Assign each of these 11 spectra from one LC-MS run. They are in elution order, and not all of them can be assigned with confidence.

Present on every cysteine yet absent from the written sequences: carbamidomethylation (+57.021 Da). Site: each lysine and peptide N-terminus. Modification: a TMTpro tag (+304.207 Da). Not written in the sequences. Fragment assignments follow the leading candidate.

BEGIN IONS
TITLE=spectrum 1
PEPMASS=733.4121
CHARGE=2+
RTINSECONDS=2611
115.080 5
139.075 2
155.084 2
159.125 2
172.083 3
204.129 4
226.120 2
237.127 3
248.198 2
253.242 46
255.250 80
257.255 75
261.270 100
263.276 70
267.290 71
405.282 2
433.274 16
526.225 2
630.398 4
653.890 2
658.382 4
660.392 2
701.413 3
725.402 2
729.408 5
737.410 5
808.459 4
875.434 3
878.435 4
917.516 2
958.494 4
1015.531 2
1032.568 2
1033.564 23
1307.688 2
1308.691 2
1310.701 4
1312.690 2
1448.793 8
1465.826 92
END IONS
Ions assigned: 405.282 = a1, 433.274 = b1, 630.398 = a3, 658.382 = b3, 729.408 = b4, 737.410 = y5, 808.459 = y6, 958.494 = b7, 1015.531 = b8, 1033.564 = y8, 1465.826 = precursor
Match: QPQAGGDGK, likely, 70%; else anything else, long shot, 30%

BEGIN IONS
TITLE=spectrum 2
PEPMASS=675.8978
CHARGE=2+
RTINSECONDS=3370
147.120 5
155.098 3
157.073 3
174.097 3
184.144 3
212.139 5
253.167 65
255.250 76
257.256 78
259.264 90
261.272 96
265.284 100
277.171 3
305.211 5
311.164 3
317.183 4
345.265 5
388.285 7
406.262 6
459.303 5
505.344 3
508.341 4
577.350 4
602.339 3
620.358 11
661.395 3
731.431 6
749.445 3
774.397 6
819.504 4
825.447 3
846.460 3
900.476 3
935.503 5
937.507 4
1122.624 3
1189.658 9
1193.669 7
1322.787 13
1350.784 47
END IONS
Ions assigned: 406.262 = b1, 508.341 = y2, 602.339 = b3-H2O, 620.358 = b3, 731.431 = y5, 825.447 = b6-H2O, 846.460 = y6, 900.476 = b7, 1350.784 = precursor
Match: TVDGPS(-18.01)GK, long shot, 35%; else anything else, likely, 65%

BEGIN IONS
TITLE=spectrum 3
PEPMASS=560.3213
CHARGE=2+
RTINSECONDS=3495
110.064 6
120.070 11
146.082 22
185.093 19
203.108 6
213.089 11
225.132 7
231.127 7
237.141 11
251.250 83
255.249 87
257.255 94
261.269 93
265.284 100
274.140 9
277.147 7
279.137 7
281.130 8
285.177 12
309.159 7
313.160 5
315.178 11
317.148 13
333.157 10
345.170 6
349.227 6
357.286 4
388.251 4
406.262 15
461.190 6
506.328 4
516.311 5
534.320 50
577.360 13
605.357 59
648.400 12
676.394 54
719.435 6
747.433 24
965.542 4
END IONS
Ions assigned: 185.093 = y2-H2O, 274.140 = y3, 406.262 = b1, 506.328 = a2, 516.311 = b2-H2O, 534.320 = b2, 577.360 = a3, 605.357 = b3, 648.400 = a4, 676.394 = b4, 719.435 = a5, 747.433 = b5
Match: TQAAAVAT(-18.01)T, toss-up, 45%; else TQAAAVATT(-18.01), toss-up, 45%
Too few site-determining ions to place the modification firmly.

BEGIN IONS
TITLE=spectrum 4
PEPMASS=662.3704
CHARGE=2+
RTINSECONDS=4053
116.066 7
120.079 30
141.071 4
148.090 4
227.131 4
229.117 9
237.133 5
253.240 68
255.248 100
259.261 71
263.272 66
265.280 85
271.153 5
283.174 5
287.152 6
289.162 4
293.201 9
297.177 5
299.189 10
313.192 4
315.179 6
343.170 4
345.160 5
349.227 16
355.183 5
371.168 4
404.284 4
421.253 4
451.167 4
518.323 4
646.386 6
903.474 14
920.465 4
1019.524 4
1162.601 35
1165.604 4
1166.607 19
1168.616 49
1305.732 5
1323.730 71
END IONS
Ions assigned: 120.079 = immonium F, 404.284 = b1, 421.253 = y3, 518.323 = b2, 646.386 = b3, 903.474 = b5, 920.465 = y7, 1323.730 = precursor
Match: VNQQEFVR, long shot, 25%; else anything else, likely, 75%

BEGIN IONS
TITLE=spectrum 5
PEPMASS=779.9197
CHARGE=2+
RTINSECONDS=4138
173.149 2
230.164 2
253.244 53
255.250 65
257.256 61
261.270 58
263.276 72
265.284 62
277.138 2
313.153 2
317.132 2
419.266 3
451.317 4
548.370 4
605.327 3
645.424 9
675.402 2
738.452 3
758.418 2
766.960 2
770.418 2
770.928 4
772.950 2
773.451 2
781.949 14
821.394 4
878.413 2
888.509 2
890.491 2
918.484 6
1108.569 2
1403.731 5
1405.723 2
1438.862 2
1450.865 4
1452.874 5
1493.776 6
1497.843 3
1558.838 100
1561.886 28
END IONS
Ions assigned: 451.317 = y1, 605.327 = b3, 738.452 = y4, 770.928 = precursor-H2O++, 821.394 = b5, 878.413 = b6, 1558.838 = precursor
Match: NADTDGMVK, long shot, 30%; else anything else, likely, 70%

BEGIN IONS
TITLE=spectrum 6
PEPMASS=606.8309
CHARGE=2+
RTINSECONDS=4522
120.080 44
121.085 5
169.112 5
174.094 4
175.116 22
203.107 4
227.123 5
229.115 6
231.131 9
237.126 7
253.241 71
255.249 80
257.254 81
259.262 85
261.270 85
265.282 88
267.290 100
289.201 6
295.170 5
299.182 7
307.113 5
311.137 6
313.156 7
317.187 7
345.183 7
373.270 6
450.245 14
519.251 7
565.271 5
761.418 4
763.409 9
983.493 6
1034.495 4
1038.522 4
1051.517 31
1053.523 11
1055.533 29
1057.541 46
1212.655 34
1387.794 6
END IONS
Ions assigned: 120.080 = immonium F, 121.085 = immonium F 13C, 175.116 = y1, 450.245 = y3, 565.271 = y4, 763.409 = b4, 1038.522 = b6
Match: TLEDFQR, long shot, 35%; else anything else, likely, 65%

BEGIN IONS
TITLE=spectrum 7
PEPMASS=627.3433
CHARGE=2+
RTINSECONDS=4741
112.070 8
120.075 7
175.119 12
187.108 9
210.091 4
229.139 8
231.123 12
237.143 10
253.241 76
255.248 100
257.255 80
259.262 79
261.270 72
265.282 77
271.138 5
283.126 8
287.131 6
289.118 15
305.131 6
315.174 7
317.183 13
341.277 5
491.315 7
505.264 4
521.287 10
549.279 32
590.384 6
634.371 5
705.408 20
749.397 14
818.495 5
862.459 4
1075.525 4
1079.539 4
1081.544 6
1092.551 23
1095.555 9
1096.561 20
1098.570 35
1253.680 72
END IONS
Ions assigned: 175.119 = y1, 491.315 = b2, 549.279 = y4, 590.384 = b3, 705.408 = b4, 818.495 = b5, 1253.680 = precursor
Match: SVVDLTCR, very likely, 90%
Molecular formula: C46[13C]7H93N13[15N]2O17S | Bonds covered: 5 of 7 | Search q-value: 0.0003

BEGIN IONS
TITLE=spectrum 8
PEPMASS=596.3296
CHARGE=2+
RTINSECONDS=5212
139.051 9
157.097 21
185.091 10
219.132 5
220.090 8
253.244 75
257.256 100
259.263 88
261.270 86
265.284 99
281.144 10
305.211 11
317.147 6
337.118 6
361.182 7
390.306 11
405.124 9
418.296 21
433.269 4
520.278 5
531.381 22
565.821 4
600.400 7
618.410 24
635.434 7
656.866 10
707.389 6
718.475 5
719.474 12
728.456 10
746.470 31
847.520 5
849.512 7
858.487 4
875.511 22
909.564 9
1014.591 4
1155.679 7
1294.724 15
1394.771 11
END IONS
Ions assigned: 220.090 = y2, 305.211 = intact tag, 317.147 = y3, 390.306 = a1, 418.296 = b1, 531.381 = b2, 600.400 = b3-H2O, 618.410 = b3, 718.475 = a4, 728.456 = b4-H2O, 746.470 = b4, 847.520 = a5, 858.487 = b5-NH3, 875.511 = b5
Match: LLSQEPSN, near certain, 99%
Molecular formula: C45[13C]7H87N11[15N]2O18 | Bonds covered: 6 of 7 | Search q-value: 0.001

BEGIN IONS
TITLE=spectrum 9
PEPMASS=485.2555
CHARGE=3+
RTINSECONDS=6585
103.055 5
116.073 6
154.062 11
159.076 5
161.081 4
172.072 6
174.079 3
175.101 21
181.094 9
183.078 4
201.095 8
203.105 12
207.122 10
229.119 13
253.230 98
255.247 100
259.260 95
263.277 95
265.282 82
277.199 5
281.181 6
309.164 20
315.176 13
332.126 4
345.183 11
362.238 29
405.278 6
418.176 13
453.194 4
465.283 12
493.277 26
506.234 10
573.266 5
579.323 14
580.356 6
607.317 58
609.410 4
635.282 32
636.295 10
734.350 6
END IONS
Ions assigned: 332.126 = int EAM, 362.238 = b1, 418.176 = y3-NH3, 465.283 = a2, 493.277 = b2, 506.234 = y4, 579.323 = a3, 607.317 = b3, 635.282 = y5, 734.350 = y6
Match: GMNIVEAMER, near certain, 99%
Molecular formula: C54[13C]7H105N15[15N]2O19S2 | Bonds covered: 6 of 9 | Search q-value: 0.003

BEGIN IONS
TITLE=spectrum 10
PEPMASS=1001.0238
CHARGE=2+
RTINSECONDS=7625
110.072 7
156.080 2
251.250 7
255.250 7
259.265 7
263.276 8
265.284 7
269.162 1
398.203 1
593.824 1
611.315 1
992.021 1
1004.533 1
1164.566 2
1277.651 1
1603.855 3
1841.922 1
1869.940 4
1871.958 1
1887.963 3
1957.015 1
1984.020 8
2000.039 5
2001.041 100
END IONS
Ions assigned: 110.072 = immonium H, 269.162 = y2, 398.203 = y3, 611.315 = y5, 992.021 = precursor-H2O++, 1004.533 = b6, 1164.566 = b7, 1277.651 = b8, 1603.855 = b11, 1869.940 = b13, 2001.041 = precursor
Match: DIQNTQCLLNVEHL, very likely, 90%
Molecular formula: C79[13C]7H142N22[15N]2O28S | Bonds covered: 7 of 13 | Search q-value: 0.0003

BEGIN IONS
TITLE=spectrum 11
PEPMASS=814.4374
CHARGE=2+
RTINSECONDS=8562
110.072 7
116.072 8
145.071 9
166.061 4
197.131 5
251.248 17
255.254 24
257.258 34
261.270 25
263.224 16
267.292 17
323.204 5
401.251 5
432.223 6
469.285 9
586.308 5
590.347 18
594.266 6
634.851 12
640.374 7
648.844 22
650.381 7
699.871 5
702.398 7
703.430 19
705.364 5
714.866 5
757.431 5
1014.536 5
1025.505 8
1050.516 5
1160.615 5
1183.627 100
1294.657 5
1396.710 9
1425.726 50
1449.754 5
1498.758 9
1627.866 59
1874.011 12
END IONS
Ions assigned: 110.072 = immonium H, 590.347 = b3, 594.266 = int PHMDI, 648.844 = b9++, 703.430 = b4, 1183.627 = b8, 1425.726 = b10, 1627.866 = precursor
Match: AVDIPHMDIEAL, long shot, 30%; else anything else, likely, 70%

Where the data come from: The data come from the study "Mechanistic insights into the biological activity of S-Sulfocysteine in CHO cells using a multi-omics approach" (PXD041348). The sample comes from Cricetulus griseus. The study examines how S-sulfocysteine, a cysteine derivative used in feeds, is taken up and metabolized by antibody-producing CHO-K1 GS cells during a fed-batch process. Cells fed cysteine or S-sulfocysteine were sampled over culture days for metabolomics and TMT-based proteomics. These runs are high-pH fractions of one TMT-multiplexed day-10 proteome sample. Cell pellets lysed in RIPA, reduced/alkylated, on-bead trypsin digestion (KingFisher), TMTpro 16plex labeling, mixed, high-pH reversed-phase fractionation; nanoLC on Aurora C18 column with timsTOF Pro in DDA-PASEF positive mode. Sample conditions: run type: fraction series; strain: CHO-K1 GS; material: cells; extract: tryptic peptides, high pH reversed-phase fraction; fraction: fraction 2. Digestion of the proteins employed trypsin. Acquisition was done on timsTOF Pro.